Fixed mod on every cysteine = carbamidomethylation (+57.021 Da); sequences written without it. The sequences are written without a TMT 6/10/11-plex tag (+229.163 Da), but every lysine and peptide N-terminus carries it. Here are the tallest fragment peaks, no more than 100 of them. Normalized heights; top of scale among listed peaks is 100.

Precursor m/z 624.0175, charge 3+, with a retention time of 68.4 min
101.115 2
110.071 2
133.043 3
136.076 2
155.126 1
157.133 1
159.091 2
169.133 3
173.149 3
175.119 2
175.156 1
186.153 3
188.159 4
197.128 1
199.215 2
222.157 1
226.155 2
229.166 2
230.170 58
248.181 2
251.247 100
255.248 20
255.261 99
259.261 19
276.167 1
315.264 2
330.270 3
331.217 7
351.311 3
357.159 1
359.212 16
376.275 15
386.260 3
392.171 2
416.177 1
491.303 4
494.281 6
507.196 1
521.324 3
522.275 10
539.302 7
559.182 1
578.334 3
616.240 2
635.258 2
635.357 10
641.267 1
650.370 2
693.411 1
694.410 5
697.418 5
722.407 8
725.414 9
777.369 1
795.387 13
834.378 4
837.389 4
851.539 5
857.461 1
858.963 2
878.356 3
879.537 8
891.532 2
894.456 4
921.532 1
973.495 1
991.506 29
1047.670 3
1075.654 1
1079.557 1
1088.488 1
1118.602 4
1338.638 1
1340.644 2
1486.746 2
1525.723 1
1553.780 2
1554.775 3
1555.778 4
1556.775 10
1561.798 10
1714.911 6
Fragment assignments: 230.170 is cleaved tag; 991.506 is y7+; 359.212 is b1+; 376.275 is y1+; 795.387 is y5+; 635.357 is y4+; 522.275 is b2+; 879.537 is b3+; 331.217 is a1+; 494.281 is a2+; 851.539 is a3+; 491.303 is y2+; 894.456 is y6+; 578.334 is y3+; 133.043 is imm(C(cam)); 616.240 is internal-PVCGSD; 136.076 is imm(Y); 777.369 is y5-H2O+; 973.495 is y7-H2O+; 1075.654 is b5+; 357.159 is internal-PVC
Rank 1: EYKPVCGSDK (99%)
PTMs: only the fixed ones
Mass error: +1.7 ppm
Backbone bonds with an ion: 9 of 9
From protein: Agrin (MGAL_10B025405, A0A8B6BVN2)
Organism: Mytilus galloprovincialis
Observed mass: 1869.031 Da

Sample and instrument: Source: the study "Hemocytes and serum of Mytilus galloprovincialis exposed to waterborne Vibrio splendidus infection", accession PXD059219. The material is from Mytilus galloprovincialis. Sample conditions: run type: fraction series; material: hemocytes; tmt mix: 5 control and 5 Vibrio splendidus infected pools; fraction: high pH fraction 5. Digest: trypsin. Acquisition instrument: LTQ Orbitrap Elite.